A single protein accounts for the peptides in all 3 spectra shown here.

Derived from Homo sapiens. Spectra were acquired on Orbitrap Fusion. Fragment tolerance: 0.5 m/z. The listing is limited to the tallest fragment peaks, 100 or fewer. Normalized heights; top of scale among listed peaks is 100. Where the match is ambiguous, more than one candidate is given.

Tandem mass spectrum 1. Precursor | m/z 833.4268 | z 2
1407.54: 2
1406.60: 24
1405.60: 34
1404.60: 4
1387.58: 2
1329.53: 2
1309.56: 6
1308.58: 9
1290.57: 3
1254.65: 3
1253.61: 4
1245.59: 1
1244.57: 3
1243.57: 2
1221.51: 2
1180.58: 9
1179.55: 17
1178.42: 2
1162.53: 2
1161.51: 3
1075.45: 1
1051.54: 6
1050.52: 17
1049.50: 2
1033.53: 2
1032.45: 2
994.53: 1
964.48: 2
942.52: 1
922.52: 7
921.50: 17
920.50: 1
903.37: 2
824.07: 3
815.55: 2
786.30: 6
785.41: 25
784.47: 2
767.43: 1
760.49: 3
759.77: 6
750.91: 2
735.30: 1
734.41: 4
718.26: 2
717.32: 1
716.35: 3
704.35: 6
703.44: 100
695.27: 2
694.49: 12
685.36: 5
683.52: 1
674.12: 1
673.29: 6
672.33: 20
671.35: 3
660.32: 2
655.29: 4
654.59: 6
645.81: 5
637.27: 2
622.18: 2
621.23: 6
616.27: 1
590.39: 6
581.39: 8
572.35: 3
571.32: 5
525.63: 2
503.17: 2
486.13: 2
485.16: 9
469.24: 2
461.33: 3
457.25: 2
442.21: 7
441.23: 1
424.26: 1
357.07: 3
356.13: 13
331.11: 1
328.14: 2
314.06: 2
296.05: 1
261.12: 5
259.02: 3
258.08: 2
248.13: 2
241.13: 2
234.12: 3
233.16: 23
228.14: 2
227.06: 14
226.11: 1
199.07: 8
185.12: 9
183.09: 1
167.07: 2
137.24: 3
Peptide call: FLPEEEK[+8.0142]LTEQER[+10.0083]
Confidence in the match: confident
Ions assigned: 185.12 [y1], 233.16 [a2], 261.12 [b2], 314.06 [y2], 442.21 [y3], 461.33 [y7++], 571.32 [y4], 590.39 [y9++], 655.29 [y5-NH3], 672.33 [y5], 673.29 [y5 isotope], 694.49 [y11-H2O++], 703.44 [y11++], 785.41 [y6], 786.30 [y6 isotope], 921.50 [y7], 922.52 [y7 isotope], 994.53 [b8], 1050.52 [y8], 1051.54 [y8 isotope], 1161.51 [y9-H2O], 1179.55 [y9], 1180.58 [y9 isotope], 1290.57 [y10-H2O], 1308.58 [y10], 1309.56 [y10 isotope], 1387.58 [y11-H2O], 1405.60 [y11], 1406.60 [y11 isotope]

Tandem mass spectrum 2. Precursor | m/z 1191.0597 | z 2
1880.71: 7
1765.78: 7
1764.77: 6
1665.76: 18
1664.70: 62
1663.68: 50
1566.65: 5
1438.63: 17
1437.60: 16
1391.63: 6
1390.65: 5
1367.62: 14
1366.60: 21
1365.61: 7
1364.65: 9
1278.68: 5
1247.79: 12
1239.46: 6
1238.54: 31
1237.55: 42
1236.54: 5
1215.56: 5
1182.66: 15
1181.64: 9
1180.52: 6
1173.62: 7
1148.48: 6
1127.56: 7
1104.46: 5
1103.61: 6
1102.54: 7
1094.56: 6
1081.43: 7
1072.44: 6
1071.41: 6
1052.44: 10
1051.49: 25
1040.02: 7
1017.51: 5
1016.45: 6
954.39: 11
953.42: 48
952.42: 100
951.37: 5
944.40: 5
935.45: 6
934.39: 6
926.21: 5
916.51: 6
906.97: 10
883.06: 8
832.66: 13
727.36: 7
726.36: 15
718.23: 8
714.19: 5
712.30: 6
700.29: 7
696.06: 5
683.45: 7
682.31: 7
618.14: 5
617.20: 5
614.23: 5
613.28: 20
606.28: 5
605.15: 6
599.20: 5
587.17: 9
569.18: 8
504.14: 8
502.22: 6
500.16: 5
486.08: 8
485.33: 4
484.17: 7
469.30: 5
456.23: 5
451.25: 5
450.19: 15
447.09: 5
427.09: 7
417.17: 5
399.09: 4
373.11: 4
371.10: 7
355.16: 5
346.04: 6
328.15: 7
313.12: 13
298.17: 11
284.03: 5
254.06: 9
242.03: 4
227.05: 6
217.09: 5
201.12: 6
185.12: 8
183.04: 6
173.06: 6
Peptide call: ISATEDTPEAEGEVPELYHQR[+10.0083]
Confidence in the match: confident
Ions assigned: 173.06 [a2], 183.04 [b2-H2O], 185.12 [y1], 201.12 [b2], 254.06 [b3-H2O], 313.12 [y2], 355.16 [b4-H2O], 373.11 [b4], 450.19 [y3], 451.25 [y3 isotope], 484.17 [b5-H2O], 502.22 [b5], 599.20 [b6-H2O], 613.28 [y4], 614.23 [y4 isotope], 617.20 [b6], 700.29 [b7-H2O], 718.23 [b7], 726.36 [y5], 727.36 [y5 isotope], 832.66 [y14++], 883.06 [y15++], 916.51 [a9], 934.39 [y7-H2O], 944.40 [b9], 952.42 [y7], 953.42 [y7 isotope], 1051.49 [y8], 1052.44 [y8 isotope], 1180.52 [y9], 1237.55 [y10], 1238.54 [y10 isotope], 1366.60 [y11], 1367.62 [y11 isotope], 1437.60 [y12], 1438.63 [y12 isotope], 1566.65 [y13], 1663.68 [y14], 1664.70 [y14 isotope], 1764.77 [y15], 1765.78 [y15 isotope]

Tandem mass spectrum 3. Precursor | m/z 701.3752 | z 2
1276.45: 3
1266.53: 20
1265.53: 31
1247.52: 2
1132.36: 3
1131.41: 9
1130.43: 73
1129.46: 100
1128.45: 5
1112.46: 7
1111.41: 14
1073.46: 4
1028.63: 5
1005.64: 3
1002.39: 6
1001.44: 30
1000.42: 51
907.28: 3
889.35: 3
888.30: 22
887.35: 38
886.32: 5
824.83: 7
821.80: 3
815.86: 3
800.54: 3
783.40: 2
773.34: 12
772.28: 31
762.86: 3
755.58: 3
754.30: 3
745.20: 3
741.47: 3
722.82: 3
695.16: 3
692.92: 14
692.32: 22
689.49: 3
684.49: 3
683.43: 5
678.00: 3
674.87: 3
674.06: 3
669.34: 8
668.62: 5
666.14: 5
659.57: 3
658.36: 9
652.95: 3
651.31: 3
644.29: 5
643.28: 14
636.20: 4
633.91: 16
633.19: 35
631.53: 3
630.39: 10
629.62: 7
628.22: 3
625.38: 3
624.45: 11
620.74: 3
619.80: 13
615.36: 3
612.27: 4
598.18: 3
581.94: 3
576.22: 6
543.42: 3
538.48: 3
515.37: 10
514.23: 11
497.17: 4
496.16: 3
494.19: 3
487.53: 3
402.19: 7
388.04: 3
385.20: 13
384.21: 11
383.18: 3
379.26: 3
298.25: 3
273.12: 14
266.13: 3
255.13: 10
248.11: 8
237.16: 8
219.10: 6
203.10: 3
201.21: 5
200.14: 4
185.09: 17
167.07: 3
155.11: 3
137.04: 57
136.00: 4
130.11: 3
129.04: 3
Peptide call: K[+8.0142]K[+8.0142]ELDEEESIR[+10.0083]
Confidence in the match: confident
Ions assigned: 167.07 [y1-H2O], 185.09 [y1], 255.13 [b2-H2O], 273.12 [b2], 298.25 [y2], 384.21 [b3-H2O], 385.20 [y3 or b3-NH3], 402.19 [b3], 514.23 [y4], 612.27 [b5-H2O], 624.45 [y10-H2O++], 630.39 [b5], 631.53 [b5 isotope], 633.19 [y10++], 643.28 [y5], 644.29 [y5 isotope], 692.32 [parent-H2O++], 754.30 [y6-H2O], 772.28 [y6], 773.34 [y6 isotope], 887.35 [y7], 888.30 [y7 isotope], 1000.42 [y8], 1001.44 [y8 isotope], 1111.41 [y9-H2O], 1129.46 [y9], 1130.43 [y9 isotope], 1247.52 [y10-H2O], 1265.53 [y10], 1266.53 [y10 isotope]

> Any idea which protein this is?
KIF-binding protein (KIFBP, Q96EK5).

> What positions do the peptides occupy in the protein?
FLPEEEKLTEQER (187-199), ISATEDTPEAEGEVPELYHQR (286-306), KKELDEEESIR (349-359).

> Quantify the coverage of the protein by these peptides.
covered=45; length=621 residues; coverage=7%